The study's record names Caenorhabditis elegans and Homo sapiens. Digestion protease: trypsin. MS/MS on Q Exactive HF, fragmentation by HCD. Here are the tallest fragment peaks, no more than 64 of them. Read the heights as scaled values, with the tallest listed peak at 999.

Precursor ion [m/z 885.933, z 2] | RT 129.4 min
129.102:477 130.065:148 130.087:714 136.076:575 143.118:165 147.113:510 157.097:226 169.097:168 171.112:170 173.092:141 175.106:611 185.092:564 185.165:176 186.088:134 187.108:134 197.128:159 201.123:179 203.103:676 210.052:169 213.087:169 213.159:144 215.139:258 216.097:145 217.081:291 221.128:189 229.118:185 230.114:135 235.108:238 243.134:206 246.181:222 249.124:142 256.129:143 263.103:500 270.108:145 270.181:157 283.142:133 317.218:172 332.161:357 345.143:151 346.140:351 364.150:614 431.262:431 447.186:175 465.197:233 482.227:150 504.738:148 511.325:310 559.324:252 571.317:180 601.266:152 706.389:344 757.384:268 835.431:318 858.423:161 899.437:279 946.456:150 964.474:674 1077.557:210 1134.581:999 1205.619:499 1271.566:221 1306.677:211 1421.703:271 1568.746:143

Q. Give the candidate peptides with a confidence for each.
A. TTFDTAGIEEFQNAVK, very high, 99%

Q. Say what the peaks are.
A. 1134.581 -> y10, 130.087 -> y1-NH3, 203.103 -> b2, 964.474 -> y8, 364.150 -> int. TFD, 175.106 -> a2, 185.092 -> b2-H2O, 147.113 -> y1, 263.103 -> int. FD, 1205.619 -> y11, 129.102 -> y1-H2O, 431.262 -> y4, 332.161 -> b3-H2O, 346.140 -> int. TFD-H2O, 706.389 -> y6, 835.431 -> y7, 217.081 -> int. DT, 1421.703 -> y13, 215.139 -> int. IE-CO, 559.324 -> y5, 235.108 -> int. FD-CO, 465.197 -> b4, 246.181 -> y2, 1306.677 -> y12, 1077.557 -> y9, 243.134 -> int. IE, 221.128 -> int. TF-CO, 447.186 -> b4-H2O, 317.218 -> y3, 171.112 -> int. GI, 143.118 -> int. GI-CO, 345.143 -> int. DTAG, 946.456 -> y8-H2O, 1568.746 -> y14, 249.124 -> int. TF, 173.092 -> int. TA, 230.114 -> int. TAG, 186.088 -> int. NA